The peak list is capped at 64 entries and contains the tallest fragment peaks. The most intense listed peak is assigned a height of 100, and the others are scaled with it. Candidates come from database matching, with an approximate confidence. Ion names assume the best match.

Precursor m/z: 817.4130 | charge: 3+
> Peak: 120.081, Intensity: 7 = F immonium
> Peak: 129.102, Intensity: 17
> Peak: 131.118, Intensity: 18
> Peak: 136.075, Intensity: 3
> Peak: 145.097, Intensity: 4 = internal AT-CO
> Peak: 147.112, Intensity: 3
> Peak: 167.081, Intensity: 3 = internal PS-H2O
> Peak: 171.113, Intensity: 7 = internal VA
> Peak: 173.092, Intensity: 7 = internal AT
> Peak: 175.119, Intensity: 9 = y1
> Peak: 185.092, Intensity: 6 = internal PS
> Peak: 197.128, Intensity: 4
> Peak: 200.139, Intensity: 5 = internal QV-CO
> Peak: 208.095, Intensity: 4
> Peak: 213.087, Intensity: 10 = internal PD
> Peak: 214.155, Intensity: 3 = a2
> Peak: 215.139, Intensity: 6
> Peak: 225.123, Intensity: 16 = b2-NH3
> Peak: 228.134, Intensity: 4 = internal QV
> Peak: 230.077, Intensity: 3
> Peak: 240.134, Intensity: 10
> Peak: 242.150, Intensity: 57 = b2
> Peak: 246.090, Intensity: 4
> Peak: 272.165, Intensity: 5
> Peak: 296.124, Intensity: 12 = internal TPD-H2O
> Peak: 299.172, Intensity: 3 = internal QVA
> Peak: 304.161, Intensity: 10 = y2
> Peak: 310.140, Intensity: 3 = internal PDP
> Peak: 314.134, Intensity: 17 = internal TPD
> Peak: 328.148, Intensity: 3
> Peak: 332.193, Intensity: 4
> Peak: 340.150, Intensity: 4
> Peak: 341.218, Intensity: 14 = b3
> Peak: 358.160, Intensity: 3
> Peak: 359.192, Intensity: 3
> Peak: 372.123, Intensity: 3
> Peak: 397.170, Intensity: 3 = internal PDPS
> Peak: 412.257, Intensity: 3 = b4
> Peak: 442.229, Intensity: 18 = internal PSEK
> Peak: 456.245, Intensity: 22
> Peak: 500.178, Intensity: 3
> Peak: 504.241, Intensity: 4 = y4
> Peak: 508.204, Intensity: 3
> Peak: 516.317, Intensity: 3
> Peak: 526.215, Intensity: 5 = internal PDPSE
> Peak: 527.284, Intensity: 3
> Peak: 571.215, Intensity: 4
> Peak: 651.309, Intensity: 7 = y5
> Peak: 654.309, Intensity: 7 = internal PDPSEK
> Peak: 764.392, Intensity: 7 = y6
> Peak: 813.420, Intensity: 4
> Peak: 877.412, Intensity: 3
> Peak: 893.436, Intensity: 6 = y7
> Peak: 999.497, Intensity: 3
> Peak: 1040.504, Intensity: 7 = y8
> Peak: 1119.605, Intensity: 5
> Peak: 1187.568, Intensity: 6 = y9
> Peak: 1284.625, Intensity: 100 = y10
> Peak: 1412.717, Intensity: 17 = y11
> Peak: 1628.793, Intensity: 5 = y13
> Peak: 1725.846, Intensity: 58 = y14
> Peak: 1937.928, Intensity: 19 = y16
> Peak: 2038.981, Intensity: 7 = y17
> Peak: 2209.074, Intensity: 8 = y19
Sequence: IQVATPDPSEKPFFEIFAEER
How sure: very high
Not ruled out: n/a
Modified residues: none
Elemental formula: C113H168N26O35
Intensity explained: 76%
Backbone bonds with an ion: 16 of 20
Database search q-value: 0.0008

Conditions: Species in the dataset: Spodoptera frugiperda and Trichoplusia ni. Enzyme used for proteolysis: trypsin. Note that fragments of known charge are reported as if singly charged.